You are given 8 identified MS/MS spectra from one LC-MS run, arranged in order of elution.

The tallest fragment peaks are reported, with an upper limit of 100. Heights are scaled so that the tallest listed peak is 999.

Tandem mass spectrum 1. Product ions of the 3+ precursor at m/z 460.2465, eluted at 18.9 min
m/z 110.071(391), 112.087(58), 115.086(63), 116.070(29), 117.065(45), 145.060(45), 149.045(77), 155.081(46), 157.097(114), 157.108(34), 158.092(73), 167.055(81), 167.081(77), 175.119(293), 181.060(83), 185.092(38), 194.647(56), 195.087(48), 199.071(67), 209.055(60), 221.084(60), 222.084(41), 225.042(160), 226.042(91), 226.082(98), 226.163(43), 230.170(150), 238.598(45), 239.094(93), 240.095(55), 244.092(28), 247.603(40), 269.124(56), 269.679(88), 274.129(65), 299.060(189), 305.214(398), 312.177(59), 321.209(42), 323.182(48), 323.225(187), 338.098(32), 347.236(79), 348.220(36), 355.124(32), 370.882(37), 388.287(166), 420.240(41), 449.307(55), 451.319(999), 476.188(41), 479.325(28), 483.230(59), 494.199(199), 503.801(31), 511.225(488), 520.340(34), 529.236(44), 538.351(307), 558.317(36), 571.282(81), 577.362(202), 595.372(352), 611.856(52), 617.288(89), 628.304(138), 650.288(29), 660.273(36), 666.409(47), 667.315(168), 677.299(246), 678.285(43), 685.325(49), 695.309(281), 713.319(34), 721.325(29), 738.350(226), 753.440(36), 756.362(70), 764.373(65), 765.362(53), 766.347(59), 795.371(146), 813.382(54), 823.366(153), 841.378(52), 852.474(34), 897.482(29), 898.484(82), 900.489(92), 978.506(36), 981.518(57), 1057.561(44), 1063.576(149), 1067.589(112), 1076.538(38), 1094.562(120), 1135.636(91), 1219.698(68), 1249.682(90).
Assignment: ENERPSAGSK(tmtpro) - 0.99
Modified residues: a TMTpro tag on K10
Calculated monoisotopic mass: 1377.7173 Da
Fragment matches: y1 451.319 | y1 2+ 226.163 | y2 538.351 | y2 2+ 269.679 | y3 595.372 | y4 666.409 | y5 753.440 | y7 2+ 503.801 | y8 1135.636 | y9 1249.682 | b2 244.092 | b4 529.236 | b6 713.319 | b8 841.378 | y2-H2O 520.340 | y3-H2O 577.362 | b2-H2O 226.082 | b3-H2O 355.124 | b4-H2O 511.225 | b6-H2O 695.309 | b7-H2O 766.347 | b8-H2O 823.366 | a6 685.325 | a8 813.382 | immonium R-NH3 112.087 | tag ion 305.214

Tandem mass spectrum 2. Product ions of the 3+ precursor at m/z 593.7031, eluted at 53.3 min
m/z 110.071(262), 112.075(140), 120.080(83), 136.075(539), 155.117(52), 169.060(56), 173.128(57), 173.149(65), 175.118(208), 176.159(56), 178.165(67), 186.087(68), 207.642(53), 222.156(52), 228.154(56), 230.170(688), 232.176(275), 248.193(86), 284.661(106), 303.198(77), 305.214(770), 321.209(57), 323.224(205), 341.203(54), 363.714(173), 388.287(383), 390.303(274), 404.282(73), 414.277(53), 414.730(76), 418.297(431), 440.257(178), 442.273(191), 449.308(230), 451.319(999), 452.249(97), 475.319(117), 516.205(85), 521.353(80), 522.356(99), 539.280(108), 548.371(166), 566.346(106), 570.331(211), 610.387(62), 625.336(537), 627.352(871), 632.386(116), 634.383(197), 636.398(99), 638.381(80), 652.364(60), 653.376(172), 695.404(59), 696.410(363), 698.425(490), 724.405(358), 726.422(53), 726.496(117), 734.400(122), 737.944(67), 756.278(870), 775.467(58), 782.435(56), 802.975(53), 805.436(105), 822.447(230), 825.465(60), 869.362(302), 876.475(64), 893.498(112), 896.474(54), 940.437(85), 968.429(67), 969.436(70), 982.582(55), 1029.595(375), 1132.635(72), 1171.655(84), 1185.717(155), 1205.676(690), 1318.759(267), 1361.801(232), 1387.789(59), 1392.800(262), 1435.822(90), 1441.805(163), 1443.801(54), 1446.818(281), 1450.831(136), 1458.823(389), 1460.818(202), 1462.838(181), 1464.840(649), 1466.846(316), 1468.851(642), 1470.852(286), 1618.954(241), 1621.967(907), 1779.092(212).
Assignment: (tmtpro)-IGYGSNK(tmtpro)K(tmtpro) - 0.90
Modified residues: a TMTpro tag on the N-terminus, a TMTpro tag on K7 and a TMTpro tag on K8
Calculated monoisotopic mass: 1778.0872 Da
Fragment matches: y1 451.319 | y7 1361.801 | b1 418.297 | b2 475.319 | b3 638.381 | b4 695.404 | b5 782.435 | b6 896.474 | a1 390.303 | a3 610.387 | precursor 1779.092 | immonium Y 136.075 | tag ion 305.214

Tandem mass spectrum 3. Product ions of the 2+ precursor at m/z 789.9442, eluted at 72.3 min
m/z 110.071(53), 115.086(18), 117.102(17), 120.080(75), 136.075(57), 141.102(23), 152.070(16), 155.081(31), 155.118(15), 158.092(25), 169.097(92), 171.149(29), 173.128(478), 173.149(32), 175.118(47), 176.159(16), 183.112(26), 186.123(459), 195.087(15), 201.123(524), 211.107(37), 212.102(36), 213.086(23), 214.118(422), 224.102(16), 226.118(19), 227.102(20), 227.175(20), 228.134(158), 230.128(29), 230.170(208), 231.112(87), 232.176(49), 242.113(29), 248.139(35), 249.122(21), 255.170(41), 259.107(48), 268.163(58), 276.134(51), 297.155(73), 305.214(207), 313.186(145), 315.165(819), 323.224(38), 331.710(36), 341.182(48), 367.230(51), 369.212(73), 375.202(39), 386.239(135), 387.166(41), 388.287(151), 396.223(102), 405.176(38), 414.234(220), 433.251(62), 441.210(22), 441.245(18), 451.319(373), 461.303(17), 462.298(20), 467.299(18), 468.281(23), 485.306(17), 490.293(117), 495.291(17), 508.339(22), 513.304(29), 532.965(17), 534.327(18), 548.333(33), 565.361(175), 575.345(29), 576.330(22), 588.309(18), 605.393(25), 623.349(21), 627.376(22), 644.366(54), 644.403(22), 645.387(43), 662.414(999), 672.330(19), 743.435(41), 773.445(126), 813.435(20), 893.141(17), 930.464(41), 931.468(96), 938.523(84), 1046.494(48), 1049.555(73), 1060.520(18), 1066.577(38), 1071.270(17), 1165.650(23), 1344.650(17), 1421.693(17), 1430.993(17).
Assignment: TVNVVQFEPNK(tmtpro) - 0.99
Modified residues: a TMTpro tag on K11
Calculated monoisotopic mass: 1577.8738 Da
Fragment matches: y1 451.319 | y2 565.361 | y3 662.414 | y5 938.523 | y6 1066.577 | y7 1165.650 | b2 201.123 | b3 315.165 | b4 414.234 | b5 513.304 | y2-NH3 548.333 | y3-H2O 644.403 | y3-NH3 645.387 | y4-H2O 773.445 | y6-NH3 1049.555 | b2-H2O 183.112 | b3-H2O 297.155 | b4-H2O 396.223 | b5-H2O 495.291 | b6-H2O 623.349 | a2 173.128 | a4 386.239 | a5 485.306 | internal VN-CO 186.123 | internal PN 212.102 | internal VN 214.118 | internal EP 227.102 | internal VQ 228.134 | internal QF-CO 248.139 | internal QF 276.134 | internal VNV 313.186 | internal VQF 375.202 | internal QFE-H2O 387.166 | internal QFE 405.176 | internal NVVQ 441.245 | immonium F 120.080 | tag ion 305.214

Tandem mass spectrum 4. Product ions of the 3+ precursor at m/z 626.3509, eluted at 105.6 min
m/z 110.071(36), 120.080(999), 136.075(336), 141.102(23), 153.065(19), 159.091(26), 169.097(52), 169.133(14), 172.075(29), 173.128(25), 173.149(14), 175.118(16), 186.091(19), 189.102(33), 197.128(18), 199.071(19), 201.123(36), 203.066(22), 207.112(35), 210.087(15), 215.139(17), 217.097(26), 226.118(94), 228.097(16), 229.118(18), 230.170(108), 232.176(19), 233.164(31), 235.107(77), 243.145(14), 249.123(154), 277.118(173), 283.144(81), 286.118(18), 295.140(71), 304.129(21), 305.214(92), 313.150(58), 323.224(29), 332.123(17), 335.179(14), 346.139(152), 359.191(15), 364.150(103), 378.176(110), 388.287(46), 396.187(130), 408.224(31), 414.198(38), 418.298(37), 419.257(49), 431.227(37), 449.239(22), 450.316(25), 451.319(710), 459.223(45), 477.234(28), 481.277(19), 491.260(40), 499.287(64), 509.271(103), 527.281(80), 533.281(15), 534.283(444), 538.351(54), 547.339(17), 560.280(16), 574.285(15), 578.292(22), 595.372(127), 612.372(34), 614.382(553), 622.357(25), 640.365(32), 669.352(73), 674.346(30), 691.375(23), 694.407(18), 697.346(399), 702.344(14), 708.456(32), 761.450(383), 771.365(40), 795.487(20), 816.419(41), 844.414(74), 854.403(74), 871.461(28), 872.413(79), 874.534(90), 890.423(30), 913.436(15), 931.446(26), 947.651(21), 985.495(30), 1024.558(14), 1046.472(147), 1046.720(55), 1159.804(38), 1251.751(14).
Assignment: FESLPAGSTLIFYK(tmtpro) - 0.99
Modified residues: a TMTpro tag on K14
Calculated monoisotopic mass: 1876.0307 Da
Fragment matches: y1 451.319 | y2 614.382 | y3 761.450 | y4 874.534 | b2 277.118 | b3 364.150 | b4 477.234 | b5 574.285 | b7 702.344 | b9 890.423 | b3-H2O 346.139 | b4-H2O 459.223 | b8-H2O 771.365 | b9-H2O 872.413 | b10-H2O 985.495 | a2 249.123 | a4 449.239 | a7 674.346 | internal PA-CO 141.102 | internal PA 169.097 | internal SL-CO 173.128 | internal TL-H2O 197.128 | internal SL 201.123 | internal TL 215.139 | internal PAG 226.118 | internal PAGS 313.150 | internal GSTL 359.191 | internal PAGST 414.198 | internal PAGSTL 527.281 | immonium F 120.080 | immonium Y 136.075 | tag ion 305.214

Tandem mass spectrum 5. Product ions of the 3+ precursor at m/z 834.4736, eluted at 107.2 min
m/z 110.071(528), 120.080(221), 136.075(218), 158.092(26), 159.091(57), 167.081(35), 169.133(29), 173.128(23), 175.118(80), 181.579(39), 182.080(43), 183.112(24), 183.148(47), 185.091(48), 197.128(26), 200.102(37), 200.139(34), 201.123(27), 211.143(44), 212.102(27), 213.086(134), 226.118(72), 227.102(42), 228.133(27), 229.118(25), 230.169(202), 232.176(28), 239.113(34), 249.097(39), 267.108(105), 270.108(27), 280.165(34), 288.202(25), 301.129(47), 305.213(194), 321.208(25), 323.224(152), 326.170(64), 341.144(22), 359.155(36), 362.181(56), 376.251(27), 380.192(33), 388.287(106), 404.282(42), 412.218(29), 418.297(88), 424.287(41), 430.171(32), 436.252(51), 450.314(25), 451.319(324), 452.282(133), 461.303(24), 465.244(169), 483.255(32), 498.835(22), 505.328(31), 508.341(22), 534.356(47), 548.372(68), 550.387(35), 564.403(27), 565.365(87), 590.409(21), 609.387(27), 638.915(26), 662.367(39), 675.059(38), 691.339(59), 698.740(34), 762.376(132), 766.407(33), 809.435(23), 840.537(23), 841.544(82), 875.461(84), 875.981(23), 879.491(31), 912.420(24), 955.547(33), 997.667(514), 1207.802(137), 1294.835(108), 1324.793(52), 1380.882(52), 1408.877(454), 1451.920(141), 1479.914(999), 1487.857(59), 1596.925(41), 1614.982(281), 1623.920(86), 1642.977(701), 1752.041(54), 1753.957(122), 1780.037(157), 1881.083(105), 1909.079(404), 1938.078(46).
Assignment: (tmtpro)-FIK(tmtpro)PLSNAYHELAQVY - 0.99
Modified residues: a TMTpro tag on the N-terminus and a TMTpro tag on K3
Calculated monoisotopic mass: 2500.3975 Da
Fragment matches: y1 182.080 | b1 452.282 | b2 565.365 | b3 997.667 | b5 1207.802 | b6 1294.835 | b7 1408.877 | b8 1479.914 | b9 1642.977 | b10 1780.037 | b11 1909.079 | b6-H2O 2+ 638.915 | a1 424.287 | a7 1380.882 | a8 1451.920 | a9 1614.982 | a10 1752.041 | a11 1881.083 | internal LS-CO 173.128 | internal LS-H2O 183.112 | internal PL-CO 183.148 | internal AQ 200.102 | internal QV-CO 200.139 | internal LS 201.123 | internal PL 211.143 | internal QV 228.133 | internal HE-CO 239.113 | internal HE-H2O 249.097 | internal HE 267.108 | internal YH 301.129 | internal HEL-H2O 362.181 | internal HEL 380.192 | internal PLSN 412.218 | internal YHE 430.171 | internal PLSNA 483.255 | immonium H 110.071 | immonium F 120.080 | immonium Y 136.075 | tag ion 305.213

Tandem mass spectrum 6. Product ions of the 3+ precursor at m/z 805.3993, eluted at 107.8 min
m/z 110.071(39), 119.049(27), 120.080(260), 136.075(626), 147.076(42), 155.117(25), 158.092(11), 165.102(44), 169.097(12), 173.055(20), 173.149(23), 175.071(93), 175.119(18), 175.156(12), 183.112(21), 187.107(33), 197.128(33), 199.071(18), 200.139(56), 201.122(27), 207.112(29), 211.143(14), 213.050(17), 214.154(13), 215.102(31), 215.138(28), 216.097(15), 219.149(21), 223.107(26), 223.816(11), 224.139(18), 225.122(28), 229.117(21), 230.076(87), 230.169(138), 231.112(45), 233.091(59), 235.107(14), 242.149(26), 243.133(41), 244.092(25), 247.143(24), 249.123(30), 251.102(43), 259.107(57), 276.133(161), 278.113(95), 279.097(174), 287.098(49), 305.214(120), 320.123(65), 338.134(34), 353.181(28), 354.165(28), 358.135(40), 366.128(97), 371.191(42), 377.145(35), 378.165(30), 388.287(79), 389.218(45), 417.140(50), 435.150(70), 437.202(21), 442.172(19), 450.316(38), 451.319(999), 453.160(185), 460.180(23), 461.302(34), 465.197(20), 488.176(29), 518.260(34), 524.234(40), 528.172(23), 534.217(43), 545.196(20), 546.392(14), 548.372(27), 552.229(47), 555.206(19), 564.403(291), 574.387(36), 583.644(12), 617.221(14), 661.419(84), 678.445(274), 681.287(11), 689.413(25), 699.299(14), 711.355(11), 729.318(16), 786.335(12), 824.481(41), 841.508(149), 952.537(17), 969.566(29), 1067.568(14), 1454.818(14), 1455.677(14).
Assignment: SSYDVFQLEFNDGAYNIK(tmtpro) - 0.99
Modified residues: a TMTpro tag on K18
Calculated monoisotopic mass: 2413.1762 Da
Fragment matches: y1 451.319 | y2 564.403 | y3 678.445 | y4 841.508 | y6 969.566 | b2 175.071 | b3 338.134 | b4 453.160 | b5 552.229 | b6 699.299 | y2-H2O 546.392 | y3-NH3 661.419 | y4-NH3 824.481 | y6-NH3 952.537 | y7-NH3 1067.568 | b3-H2O 320.123 | b4-H2O 435.150 | b5-H2O 534.217 | b6-H2O 681.287 | a2 147.076 | a5 524.234 | internal DG 173.055 | internal DV-CO 187.107 | internal AY-CO 207.112 | internal QL-CO 214.154 | internal DV 215.102 | internal LE-CO 215.138 | internal VF-CO 219.149 | internal SY-CO 223.107 | internal LE-H2O 225.122 | internal ND 230.076 | internal SY-H2O 233.091 | internal AY 235.107 | internal QL 242.149 | internal LE 243.133 | internal DGA 244.092 | internal VF 247.143 | internal SY 251.102 | internal FQ 276.133 | internal YN 278.113 | internal YD 279.097 | internal NDG 287.098 | internal QLE-H2O 353.181 | internal NDGA 358.135 | internal SYD 366.128 | internal QLE 371.191 | internal FND 377.145 | internal YDV 378.165 | internal FQL 389.218 | internal SYDV 465.197 | internal FQLE 518.260 | immonium F 120.080 | immonium Y 136.075 | tag ion 305.214

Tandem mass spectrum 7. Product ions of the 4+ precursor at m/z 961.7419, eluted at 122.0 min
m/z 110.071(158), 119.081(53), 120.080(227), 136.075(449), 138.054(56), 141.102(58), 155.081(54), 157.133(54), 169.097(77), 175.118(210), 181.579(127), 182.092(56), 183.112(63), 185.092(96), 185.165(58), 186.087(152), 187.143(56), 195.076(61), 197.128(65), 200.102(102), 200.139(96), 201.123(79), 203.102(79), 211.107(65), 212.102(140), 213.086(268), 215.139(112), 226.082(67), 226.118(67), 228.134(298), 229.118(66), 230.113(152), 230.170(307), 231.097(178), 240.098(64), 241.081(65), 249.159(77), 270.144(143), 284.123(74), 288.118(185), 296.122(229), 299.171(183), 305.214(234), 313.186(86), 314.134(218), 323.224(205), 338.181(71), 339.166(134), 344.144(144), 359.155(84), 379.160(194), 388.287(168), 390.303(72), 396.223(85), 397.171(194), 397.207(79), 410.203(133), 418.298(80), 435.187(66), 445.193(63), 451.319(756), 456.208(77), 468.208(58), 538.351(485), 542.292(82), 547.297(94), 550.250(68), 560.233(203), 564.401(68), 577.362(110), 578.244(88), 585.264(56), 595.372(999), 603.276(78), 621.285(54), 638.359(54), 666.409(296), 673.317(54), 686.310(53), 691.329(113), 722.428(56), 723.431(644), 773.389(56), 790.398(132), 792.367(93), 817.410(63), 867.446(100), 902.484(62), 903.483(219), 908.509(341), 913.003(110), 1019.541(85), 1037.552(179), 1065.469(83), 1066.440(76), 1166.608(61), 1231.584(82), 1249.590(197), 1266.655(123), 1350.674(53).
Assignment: TEGFSVTLDDLAPDTTYLVQVQALTQEGQGAGSK(tmtpro) - 0.90
Modified residues: a TMTpro tag on K34
Calculated monoisotopic mass: 3842.9386 Da
Fragment matches: y1 451.319 | y2 538.351 | y3 595.372 | y4 666.409 | y5 723.431 | y7 908.509 | y8 1037.552 | y10 1266.655 | y15 2+ 903.483 | b2 231.097 | b3 288.118 | b4 435.187 | b6 621.285 | b10 1065.469 | b12 1249.590 | y3-H2O 577.362 | y8-H2O 1019.541 | b2-H2O 213.086 | b6-H2O 603.276 | b8-H2O 817.410 | b12-H2O 1231.584 | a2 203.102 | internal AP-CO 141.102 | internal AP 169.097 | internal VT-H2O 183.112 | internal GQ 186.087 | internal TL-CO 187.143 | internal TL-H2O 197.128 | internal QA 200.102 | internal VQ-CO 200.139 | internal VT 201.123 | internal TQ-H2O 212.102 | internal TL 215.139 | internal VQ 228.134 | internal LD 229.118 | internal TQ 230.113 | internal APD 284.123 | internal PDT-H2O 296.122 | internal VQA 299.171 | internal QAL 313.186 | internal PDT 314.134 | internal LDD 344.144 | internal TQE 359.155 | internal DLAP 397.207 | internal TLDD 445.193 | internal PDTTY 578.244 | internal PDTTYL 691.329 | immonium F 120.080 | immonium Y 136.075 | tag ion 305.214

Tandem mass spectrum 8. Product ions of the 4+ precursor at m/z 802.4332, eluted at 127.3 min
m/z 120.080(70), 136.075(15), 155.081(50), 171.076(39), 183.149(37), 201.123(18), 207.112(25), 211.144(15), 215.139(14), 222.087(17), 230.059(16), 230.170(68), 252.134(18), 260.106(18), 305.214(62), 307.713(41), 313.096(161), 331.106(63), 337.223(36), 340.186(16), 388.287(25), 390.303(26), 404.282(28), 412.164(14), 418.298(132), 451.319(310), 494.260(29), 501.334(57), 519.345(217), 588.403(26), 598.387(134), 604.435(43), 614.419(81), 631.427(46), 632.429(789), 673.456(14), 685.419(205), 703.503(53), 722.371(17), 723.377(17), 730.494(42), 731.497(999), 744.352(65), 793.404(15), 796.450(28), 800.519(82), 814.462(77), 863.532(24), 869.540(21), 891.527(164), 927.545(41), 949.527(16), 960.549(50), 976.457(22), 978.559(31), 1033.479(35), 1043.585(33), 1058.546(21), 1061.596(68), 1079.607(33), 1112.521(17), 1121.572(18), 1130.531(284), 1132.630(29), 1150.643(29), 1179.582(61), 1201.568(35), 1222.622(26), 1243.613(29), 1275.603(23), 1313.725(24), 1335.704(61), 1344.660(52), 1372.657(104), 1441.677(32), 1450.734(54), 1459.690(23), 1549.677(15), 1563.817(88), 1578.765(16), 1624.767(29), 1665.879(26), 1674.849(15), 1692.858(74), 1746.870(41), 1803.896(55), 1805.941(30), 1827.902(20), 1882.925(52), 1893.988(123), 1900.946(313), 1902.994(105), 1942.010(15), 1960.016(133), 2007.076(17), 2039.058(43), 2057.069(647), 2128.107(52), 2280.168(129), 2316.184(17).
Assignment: (tmtpro)-LTLVC(cam)STAPGPLELDLTGDLESFK(tmtpro) and a sodium ion in place of a proton (+21.982 Da), position not fixed by the fragments - 0.90
Fragment matches: y1 451.319 | y2 598.387 | y3 685.419 | y4 814.462 | y5 927.545 | y7 1121.572 | y8 1222.622 | y9 1335.704 | y10 1450.734 | y11 1563.817 | y12 1692.858 | y13 1805.941 | y14 1902.994 | y15 1960.016 | y16 2057.069 | y17 2128.107 | y19 2316.184 | b1 418.298 | b2 519.345 | b3 632.429 | b4 731.497 | b5 891.527 | b6 978.559 | b7 1079.607 | b8 1150.643 | b19 2280.168 | y4-H2O 796.450 | y12-H2O 1674.849 | y15-H2O 1942.010 | y16-H2O 2039.058 | b2-H2O 501.334 | b3-H2O 614.419 | b6-H2O 960.549 | b7-H2O 1061.596 | b8-H2O 1132.630 | a1 390.303 | a3 604.435 | a4 703.503 | a5 863.532 | internal PG 155.081 | internal PL-CO 183.149 | internal PL 211.144 | internal TL 215.139 | internal PGP 252.134 | internal VC(cam) 260.106 | internal PLE 340.186 | internal PGPLE 494.260 | immonium F 120.080 | tag ion 305.214

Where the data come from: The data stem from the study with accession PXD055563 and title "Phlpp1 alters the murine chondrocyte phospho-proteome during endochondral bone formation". The sample comes from Mus musculus. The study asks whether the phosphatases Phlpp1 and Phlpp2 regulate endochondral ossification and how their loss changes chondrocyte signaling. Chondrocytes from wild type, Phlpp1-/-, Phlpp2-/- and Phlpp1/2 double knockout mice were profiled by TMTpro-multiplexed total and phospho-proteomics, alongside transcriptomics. Experimental condition: material: chondrocytes; extract: total protein (unenriched); fraction: 10. Protease used: trypsin. Instrument used: Orbitrap Fusion Lumos.